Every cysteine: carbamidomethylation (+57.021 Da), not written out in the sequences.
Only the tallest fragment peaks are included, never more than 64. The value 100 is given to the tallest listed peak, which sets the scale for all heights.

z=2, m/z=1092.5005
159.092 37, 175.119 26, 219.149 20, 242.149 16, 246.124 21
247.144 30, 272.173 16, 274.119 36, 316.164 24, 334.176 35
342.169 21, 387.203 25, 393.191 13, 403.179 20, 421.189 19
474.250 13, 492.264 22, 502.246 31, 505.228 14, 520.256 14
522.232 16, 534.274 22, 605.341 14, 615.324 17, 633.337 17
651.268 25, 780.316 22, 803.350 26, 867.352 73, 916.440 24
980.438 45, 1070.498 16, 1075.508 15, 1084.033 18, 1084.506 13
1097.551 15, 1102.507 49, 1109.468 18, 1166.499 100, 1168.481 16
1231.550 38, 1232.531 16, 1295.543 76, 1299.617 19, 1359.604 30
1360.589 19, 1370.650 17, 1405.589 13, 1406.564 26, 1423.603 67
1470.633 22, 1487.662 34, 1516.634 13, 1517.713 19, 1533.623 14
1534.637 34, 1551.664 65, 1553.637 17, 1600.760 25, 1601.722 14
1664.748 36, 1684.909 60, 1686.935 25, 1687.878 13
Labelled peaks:
  175.119 y1 +R
  393.191 y3 +M[Oxidation]A
  522.232 y4 +E
  651.268 y5 +E
  780.316 y6 +E
  867.352 y7 +S
  980.438 y8 +L
  1109.468 y9 +E
  1166.499 y10 +G
  1295.543 y11 +E
  1423.603 y12 +Q
  1551.664 y13 +Q
  1664.748 y14 +L
  247.144 b2 +VF
  334.176 b3 +S
  520.256 b4 +W
  633.337 b5 +L
  1075.508 b9
  803.350 y7-CH4SO
  916.440 y8-CH4SO
  1102.507 y10-CH4SO
  1231.550 y11-CH4SO
  1359.604 y12-CH4SO
  1405.589 y12-H2O
  1406.564 y12-NH3
  1487.662 y13-CH4SO
  1534.637 y13-NH3
  316.164 b3-H2O
  502.246 b4-H2O
  615.324 b5-H2O
  219.149 a2
  492.264 a4
  605.341 a5
  242.149 LQ internal
  246.124 SW-CO internal
  274.119 SW internal
  387.203 SWL internal
  403.179 FSW-H2O internal
  421.189 FSW internal
  534.274 FSWL internal
  159.092 immonium W
What it could be:
1) VFSWLQQEGELSEEEM[Oxidation]AR, 99%
Molecular formula: C94H142N24O34S
Precursor mass error: +1.1 ppm
Intensity explained: 75%
Backbone bonds with an ion: 15 of 17
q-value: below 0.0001
Protein's organism: Mus musculus
Measured neutral mass: 2182.986 Da
Stretches of unproven order: V1-F2, M16-A17

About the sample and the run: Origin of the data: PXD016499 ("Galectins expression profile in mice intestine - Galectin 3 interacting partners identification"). The biological material was derived from Mus musculus. The digest was prepared with trypsin. How were the ions fragmented? By HCD.